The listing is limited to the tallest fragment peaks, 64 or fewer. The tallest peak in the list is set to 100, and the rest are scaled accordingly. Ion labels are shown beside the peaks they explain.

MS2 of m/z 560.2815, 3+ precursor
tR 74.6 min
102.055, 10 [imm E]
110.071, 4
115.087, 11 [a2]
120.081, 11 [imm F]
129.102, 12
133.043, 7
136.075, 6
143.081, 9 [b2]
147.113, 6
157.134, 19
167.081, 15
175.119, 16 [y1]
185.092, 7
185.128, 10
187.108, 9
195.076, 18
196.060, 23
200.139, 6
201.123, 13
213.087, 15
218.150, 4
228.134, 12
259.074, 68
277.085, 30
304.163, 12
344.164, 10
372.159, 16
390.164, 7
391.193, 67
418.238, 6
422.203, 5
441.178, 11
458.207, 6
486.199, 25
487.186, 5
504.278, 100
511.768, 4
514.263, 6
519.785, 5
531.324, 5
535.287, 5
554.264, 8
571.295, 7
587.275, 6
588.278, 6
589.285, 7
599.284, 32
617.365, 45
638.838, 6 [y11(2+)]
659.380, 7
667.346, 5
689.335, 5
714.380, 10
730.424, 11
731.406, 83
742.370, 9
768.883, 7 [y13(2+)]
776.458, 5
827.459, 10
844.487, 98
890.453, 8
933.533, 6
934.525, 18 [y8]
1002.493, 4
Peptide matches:
#1 AAEMNDILTQGGFRR (confidence 0.90)
Calculated mass: 1677.8257 Da
Mass error: -1.8 ppm
Backbone bonds with an ion: 4 of 14
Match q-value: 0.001
Residues the ladder does not order: E3-M4, N5-I7, L8-R14
Probably mixed in: EM(+15.99)LNILSER, charge 2, m/z 560.79; its peaks: b2 277.085, y2 304.163, y3 391.193, y4 504.278, y5 617.365, y6 731.406, y7 844.487

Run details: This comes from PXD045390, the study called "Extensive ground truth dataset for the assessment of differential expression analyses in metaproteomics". Protein digestion was performed with trypsin. MS2 spectra: HCD, acquired on Orbitrap Exploris 480.